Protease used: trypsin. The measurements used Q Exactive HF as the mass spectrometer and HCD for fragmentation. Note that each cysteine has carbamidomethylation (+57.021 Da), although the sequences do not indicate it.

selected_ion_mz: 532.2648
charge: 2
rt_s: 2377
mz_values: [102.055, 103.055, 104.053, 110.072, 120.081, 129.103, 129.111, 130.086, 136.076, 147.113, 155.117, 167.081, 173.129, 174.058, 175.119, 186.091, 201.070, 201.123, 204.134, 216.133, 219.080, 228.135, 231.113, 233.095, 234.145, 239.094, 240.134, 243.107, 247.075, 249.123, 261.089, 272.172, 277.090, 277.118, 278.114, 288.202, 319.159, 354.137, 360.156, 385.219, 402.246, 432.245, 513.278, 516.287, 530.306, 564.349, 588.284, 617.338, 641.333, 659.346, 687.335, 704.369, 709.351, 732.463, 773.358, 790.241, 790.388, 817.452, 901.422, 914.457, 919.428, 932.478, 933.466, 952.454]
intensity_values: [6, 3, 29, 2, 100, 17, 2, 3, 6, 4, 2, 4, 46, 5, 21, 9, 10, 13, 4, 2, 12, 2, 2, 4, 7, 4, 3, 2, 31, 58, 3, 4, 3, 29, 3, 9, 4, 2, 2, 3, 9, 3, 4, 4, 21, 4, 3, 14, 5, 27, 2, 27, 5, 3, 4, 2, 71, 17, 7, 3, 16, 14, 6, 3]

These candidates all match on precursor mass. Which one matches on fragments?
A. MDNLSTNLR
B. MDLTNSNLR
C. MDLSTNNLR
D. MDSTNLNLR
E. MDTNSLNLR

C, i.e. MDLSTNNLR. Ion types: b and y; matched: 6 for A, 8 for B, 10 for C, 6 for D and 6 for E.

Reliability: 99%
Assigned peaks:
247.075  b2+
104.053  immonium M
704.369  y6+
175.119  y1+
817.452  y7+
617.338  y5+
932.478  y8+
219.080  a2+
402.246  y3+
288.202  y2+
516.287  y4+
385.219  y3-NH3+
360.156  b3+